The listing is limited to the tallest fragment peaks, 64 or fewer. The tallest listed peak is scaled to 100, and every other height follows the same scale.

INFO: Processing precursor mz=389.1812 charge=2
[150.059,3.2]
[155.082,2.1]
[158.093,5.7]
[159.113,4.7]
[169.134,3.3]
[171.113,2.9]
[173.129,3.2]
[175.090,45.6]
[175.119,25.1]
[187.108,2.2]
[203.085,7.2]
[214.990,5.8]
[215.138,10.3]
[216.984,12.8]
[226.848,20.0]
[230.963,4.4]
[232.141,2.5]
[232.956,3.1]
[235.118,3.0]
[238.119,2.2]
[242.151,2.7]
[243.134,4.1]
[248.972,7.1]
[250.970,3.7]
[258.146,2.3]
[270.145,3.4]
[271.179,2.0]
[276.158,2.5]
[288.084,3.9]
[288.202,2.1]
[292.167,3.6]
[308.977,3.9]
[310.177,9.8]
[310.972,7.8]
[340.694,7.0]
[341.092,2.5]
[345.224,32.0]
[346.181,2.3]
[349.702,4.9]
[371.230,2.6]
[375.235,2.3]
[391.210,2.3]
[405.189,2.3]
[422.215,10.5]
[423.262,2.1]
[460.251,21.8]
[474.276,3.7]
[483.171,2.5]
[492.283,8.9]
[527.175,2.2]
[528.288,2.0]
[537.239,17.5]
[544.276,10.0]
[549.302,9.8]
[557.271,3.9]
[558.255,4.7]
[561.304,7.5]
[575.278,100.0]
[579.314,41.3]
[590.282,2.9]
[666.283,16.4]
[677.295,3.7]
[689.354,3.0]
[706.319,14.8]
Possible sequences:
#1 AMDDGLR | secure
Modifications: none
Theoretical neutral mass: 776.3487 Da
Intensity explained: 47%
Backbone bonds with an ion: 6 of 6
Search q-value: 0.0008
Cleavage: one end was not made by the enzyme
Residues whose order the peaks leave open: none
Fragment assignments: 158.09 is y1-NH3, 171.11 is int. GL, 175.09 is a2, 175.12 is y1, 203.09 is b2, 271.18 is y2-NH3, 288.08 is int. DDG, 288.20 is y2, 345.22 is y3, 460.25 is y4, 557.27 is y5-H2O, 558.26 is y5-NH3, 575.28 is y5, 706.32 is y6

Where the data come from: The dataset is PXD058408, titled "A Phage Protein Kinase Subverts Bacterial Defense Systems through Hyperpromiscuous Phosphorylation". Sample from Escherichia coli. Recorded for this sample: material: cells. The peptides come from proteins digested with trypsin. Fragmentation used: HCD.